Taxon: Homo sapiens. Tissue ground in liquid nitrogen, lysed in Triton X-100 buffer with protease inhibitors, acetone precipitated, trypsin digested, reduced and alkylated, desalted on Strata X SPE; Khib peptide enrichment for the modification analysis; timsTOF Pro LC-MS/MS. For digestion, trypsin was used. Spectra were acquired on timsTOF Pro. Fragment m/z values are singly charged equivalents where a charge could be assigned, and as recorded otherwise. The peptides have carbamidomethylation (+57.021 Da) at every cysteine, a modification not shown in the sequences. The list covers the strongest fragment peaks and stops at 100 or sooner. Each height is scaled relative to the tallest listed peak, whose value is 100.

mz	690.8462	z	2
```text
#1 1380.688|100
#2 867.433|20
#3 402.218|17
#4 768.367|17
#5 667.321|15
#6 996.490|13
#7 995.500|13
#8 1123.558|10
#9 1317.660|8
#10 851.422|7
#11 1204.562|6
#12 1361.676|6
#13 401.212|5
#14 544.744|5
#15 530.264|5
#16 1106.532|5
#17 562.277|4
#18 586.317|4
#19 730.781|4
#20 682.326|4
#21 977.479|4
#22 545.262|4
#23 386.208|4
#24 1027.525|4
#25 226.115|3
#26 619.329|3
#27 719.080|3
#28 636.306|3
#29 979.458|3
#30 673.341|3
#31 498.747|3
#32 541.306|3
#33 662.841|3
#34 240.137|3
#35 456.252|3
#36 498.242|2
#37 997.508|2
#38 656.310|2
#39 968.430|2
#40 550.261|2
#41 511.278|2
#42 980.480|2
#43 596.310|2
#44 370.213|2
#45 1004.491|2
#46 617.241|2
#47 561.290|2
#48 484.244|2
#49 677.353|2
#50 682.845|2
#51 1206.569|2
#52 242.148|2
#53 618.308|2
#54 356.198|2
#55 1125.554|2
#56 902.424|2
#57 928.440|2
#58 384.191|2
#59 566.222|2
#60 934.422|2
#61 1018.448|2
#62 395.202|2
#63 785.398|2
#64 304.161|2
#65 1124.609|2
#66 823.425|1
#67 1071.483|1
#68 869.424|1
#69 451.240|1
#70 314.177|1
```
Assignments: 240.137 b3-H2O; 304.161 y2; 384.191 y3-NH3; 386.208 b4; 401.212 y3; 498.242 y8++; 498.747 y8++ isotope; 530.264 y4; 562.277 y9++; 596.310 b6-NH3; 667.321 y5; 682.326 precursor-NH3++; 768.367 y6; 851.422 b8; 867.433 y7; 977.479 y8-H2O; 980.480 b9; 995.500 y8; 1106.532 y9-NH3; 1123.558 y9; 1206.569 b11; 1380.688 precursor
Best match: GSIQQVTHEPER (0.99)
Mods: none | Formula: C57H93N19O21 | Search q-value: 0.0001 | From protein: Meteorin-like protein (METRNL, Q641Q3) | Protein positions: 209-220 | Organism: Homo sapiens | Measured neutral mass: 1379.678 Da